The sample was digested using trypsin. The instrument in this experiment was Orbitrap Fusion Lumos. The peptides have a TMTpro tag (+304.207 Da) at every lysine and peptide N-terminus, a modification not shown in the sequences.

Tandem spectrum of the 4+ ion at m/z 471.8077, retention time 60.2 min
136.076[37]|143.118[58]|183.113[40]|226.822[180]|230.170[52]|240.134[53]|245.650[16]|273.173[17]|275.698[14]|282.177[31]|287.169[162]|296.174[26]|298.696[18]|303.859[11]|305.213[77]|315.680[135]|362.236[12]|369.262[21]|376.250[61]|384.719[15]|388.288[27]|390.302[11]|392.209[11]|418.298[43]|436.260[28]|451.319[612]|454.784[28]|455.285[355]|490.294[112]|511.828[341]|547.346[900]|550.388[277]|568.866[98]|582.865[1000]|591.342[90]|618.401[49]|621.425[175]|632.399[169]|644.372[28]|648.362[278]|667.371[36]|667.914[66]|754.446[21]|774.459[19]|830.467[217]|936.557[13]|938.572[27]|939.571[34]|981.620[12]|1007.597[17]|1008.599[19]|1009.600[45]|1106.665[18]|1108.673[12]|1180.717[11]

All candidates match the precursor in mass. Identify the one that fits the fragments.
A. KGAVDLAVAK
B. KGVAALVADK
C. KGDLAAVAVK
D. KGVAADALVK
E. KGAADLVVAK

Option C. The b and y ion matches total 4 for A, 2 for B, 11 for C, 5 for D and 5 for E.

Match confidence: 99%
Interpreted peaks: y1 = 451.319; y2 = 550.388; y2^2 = 275.698; y3 = 621.425; b1^2 = 369.262; b3^2 = 455.285; b4^2 = 511.828; b5^2 = 547.346; b6^2 = 582.865; b7^2 = 632.399; b8^2 = 667.914; cleaved tag = 305.213